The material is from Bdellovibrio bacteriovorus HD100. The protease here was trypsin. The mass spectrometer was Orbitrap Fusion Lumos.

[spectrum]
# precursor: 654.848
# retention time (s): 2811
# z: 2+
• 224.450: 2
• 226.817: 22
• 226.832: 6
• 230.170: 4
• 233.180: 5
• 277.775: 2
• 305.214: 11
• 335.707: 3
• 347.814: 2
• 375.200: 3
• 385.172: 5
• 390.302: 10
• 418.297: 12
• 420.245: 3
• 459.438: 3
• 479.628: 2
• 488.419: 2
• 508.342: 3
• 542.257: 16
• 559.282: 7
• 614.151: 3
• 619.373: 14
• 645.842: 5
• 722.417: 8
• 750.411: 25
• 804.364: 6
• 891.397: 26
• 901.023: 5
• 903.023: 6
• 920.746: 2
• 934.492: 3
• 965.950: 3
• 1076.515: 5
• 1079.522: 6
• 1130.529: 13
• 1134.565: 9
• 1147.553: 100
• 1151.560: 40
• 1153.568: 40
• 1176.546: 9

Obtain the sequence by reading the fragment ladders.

With m/z 654.848 and charge 2+, the precursor has a neutral mass of 1307.681 Da.

The y ladder begins at 19.018 (water plus a proton) and is read from the C-terminus:
y 375.200: +356.182 = residues left unassigned
y 559.282: +184.082 = maybe P + S; order not shown
y 804.364: +245.082 = maybe M + N; order not shown
y 891.397: +87.033 = S
How far from the last y ion to MH+? 417.29 = L/I with the terminal +304.21

b series, N-terminal end first, starting from the mass of a proton (1.007):
b1 418.297: +417.290 = L/I with the terminal +304.21
b 619.373: +201.076 = maybe N + S; order not shown
b 750.411: +131.038 = M
b 934.492: +184.081 = maybe P + S; order not shown
b 1134.565: +200.073 = maybe A + E, or C + P; order not shown
MH+ less water exceeds the last b ion by 156.11, corresponding to R

The complement of y 804.364 lies 114.04 from b 619.373: a gap consistent with N, or G + G

These singly charged ions give only part of the sequence: [TMTpro]-LS(114.04 Da)M(184.081 Da)(200.073 Da)R. L is written for L/I.

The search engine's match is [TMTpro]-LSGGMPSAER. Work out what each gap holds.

Gap 114.04 -> GG (114.043)
Gap 184.081 -> PS (184.085)
Gap 200.073 -> AE (200.080)
Whole peptide: calculated 1307.683 Da, measured 1307.681.

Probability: 0.99
Identified fragments:
891.40,y9
750.41,b5
542.26,y5-NH3
619.37,b4
418.30,b1
305.21,intact tag
390.30,a1
1134.57,b9
722.42,a5
559.28,y5
804.36,y8
385.17,internal PSAE
645.84,prec-H2O(2+)
934.49,b7
375.20,y3